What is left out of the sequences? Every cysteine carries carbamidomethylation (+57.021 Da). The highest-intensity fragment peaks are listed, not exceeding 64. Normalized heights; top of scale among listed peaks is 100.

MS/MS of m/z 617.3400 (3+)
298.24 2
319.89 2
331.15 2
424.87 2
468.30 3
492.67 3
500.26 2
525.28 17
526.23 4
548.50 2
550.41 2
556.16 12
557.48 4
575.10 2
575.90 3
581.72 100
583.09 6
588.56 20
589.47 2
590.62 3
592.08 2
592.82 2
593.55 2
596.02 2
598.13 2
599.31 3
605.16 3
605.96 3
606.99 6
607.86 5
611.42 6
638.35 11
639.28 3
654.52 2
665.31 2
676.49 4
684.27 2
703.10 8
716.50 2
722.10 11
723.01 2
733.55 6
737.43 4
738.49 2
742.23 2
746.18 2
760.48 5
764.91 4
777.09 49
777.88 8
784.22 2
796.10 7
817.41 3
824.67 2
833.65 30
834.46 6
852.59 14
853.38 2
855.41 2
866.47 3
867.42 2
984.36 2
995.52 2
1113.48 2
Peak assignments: 468.30: y4 | 525.28: y5 +G | 638.35: y6 +I | 737.43: y7 +V | 866.47: y8 +E | 995.52: y9 +E | 733.55: y13²⁺ | 777.09: y14²⁺ +S | 833.65: y15²⁺ +I | 556.16: y15³⁺ | 588.56: y16³⁺ +P | 298.24: b3 +SPI | 742.23: b7 | 855.41: b8 +I | 1113.48: b10 +EE | 557.48: b10²⁺ | 606.99: b11²⁺ +V | 760.48: b14²⁺ +IGH | 796.10: b15²⁺ +A | 852.59: b16²⁺ +I | 526.23: y5 M+1 | 639.28: y6 M+1 | 738.49: y7 M+1 | 867.42: y8 M+1
Peptide candidates:
1. SPISDNKIEEVIGHAIK 0.99
PTMs: none
Chemical formula: C81H136N22O27
Monoisotopic mass: 1848.9945 Da
Matched intensity: 49%
Bond coverage: 14 of 16
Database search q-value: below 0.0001
Observed mass: 1848.998 Da
Stretches of unproven order: D5-K7

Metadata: This one is from Eubacterium limosum. The proteins were cleaved with trypsin. Data acquired on Orbitrap Fusion. Expect fragment mass errors of up to 0.5 m/z.